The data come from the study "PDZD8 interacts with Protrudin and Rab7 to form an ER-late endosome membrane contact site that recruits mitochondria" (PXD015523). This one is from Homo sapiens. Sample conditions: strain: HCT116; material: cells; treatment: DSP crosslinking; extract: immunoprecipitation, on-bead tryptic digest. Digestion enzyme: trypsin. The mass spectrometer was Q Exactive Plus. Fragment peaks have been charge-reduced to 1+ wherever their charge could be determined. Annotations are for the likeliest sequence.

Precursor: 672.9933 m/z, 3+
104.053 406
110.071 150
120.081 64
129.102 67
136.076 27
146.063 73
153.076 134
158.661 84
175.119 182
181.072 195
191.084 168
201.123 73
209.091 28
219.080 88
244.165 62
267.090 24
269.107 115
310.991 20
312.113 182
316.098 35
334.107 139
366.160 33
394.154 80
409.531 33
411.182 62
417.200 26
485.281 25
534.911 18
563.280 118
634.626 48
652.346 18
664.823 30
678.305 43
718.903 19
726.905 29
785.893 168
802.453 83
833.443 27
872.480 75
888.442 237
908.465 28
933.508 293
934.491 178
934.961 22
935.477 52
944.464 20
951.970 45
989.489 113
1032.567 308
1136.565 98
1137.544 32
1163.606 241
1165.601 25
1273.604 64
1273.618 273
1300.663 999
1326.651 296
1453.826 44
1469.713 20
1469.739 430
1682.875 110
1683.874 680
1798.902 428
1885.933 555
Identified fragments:
104.05  imm(M)
110.07  imm(H)
120.08  imm(F)
175.12  y1
191.08  a2
219.08  b2
316.10  b3-H2O
334.11  b3
417.20  internal SDLT
563.28  y5
678.31  y6
785.89  y14++
833.44  y15-H2O++
888.44  y8
934.96  y17-NH3++
989.49  y9
1136.57  y10
1273.62  y11
1469.74  y13
1683.87  y15
1798.90  y16
1885.93  y17
Leading candidate: MSDLTPVHFTPLDSSVDR 99%
Modified residues: none | Calculated monoisotopic mass: 2015.9622 Da | Error: -2.1 ppm | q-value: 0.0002 | Protein match: Nitric oxide synthase-interacting protein (NOSIP, Q9Y314) | Observed mass: 2015.958 Da | Order not shown by the fragments: P6-V7, P11-L12, S14-D17